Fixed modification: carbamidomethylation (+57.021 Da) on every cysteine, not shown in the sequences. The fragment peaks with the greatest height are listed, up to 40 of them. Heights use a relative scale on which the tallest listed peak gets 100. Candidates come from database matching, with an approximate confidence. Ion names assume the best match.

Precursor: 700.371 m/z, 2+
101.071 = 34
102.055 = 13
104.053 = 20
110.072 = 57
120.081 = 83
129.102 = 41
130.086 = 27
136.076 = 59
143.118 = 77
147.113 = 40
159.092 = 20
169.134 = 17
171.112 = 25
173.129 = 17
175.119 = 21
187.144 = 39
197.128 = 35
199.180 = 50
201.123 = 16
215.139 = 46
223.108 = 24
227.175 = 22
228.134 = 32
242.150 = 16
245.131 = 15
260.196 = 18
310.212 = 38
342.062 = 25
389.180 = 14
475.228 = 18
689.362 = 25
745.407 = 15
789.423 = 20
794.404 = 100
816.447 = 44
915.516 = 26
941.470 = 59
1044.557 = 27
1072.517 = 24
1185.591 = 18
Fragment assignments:
147.113  y1 +K
794.404  y7
941.470  y8 +F
1072.517  y9 +M
1185.591  y10 +I
215.139  b2 +LT
129.102  y1-H2O
130.086  y1-NH3
201.123  y2-NH3
197.128  b2-H2O
310.212  b3-H2O
187.144  a2
245.131  int(IM)
389.180  int(PYQ)
101.071  imm. Q
104.053  imm. M
120.081  imm. F
136.076  imm. Y
Candidate peptides:
1) LTIMFPYQTSAK (prob. 90%)
Monoisotopic mass: 1398.7217 Da
Cleavages seen: 5 of 11
Protein: Integrin alpha-1 isoform X1 (itga1, A0A8M9QKV2)
Taxon: Danio rerio
Observed mass: 1398.727 Da

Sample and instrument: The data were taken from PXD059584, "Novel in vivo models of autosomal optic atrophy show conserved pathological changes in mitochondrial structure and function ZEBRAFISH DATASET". The biological source of the sample is Danio rerio. The sample: material: larval heads. Proteins were digested with trypsin. What were the spectra measured on? Q Exactive. Peaks come from MaxQuant's processed lists, in which most multiply charged fragments are given as 1+.